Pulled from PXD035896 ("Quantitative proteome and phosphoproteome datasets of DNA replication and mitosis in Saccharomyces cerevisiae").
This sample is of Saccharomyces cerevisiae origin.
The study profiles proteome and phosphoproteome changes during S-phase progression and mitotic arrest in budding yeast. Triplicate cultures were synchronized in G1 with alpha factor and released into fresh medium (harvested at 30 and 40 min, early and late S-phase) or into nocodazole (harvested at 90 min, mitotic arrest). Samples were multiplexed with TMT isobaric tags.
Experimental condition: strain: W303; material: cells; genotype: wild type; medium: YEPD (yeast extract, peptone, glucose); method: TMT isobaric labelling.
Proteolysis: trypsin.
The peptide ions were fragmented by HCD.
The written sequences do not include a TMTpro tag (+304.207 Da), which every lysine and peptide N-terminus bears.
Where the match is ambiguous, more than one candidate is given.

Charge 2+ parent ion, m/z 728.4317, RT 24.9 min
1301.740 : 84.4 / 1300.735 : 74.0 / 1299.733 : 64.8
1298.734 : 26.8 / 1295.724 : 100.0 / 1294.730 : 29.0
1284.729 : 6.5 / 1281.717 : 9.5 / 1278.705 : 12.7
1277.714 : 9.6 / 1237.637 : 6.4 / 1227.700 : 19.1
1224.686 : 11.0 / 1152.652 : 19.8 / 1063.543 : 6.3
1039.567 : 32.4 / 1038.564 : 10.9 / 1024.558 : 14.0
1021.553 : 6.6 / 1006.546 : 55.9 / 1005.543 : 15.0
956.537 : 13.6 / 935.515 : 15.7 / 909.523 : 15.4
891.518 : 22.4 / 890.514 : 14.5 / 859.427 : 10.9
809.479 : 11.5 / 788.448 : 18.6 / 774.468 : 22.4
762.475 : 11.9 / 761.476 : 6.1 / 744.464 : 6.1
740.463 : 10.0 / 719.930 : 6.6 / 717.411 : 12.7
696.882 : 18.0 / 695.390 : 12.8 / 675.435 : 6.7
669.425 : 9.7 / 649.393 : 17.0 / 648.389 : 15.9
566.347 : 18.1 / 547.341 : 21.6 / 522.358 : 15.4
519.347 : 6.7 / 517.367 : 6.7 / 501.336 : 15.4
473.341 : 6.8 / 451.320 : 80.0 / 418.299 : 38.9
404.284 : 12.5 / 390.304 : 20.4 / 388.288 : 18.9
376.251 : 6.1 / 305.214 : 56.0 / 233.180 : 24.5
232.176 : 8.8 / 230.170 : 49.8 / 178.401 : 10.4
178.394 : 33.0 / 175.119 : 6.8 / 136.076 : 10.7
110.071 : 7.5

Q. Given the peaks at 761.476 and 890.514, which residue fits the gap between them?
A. Delta = 129.038; match: glutamate (E) (residue mass 129.043).

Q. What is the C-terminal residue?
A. K (lysine).

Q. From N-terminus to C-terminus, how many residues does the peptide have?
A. Length: 7 residues.

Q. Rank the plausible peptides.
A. IETLEDK
Estimated probability: 0.99

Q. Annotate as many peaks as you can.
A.
| m/z | ion |
|---|---|
| 305.214 | tag ion |
| 390.304 | a1+ |
| 418.299 | b1+ |
| 451.320 | y1+ |
| 519.347 | a2+ |
| 547.341 | b2+ |
| 566.347 | y2+ |
| 648.389 | b3+ |
| 695.390 | y3+ |
| 761.476 | b4+ |
| 890.514 | b5+ |
| 891.518 | y5-H2O+ |
| 909.523 | y5+ |
| 1005.543 | b6+ |
| 1038.564 | y6+ |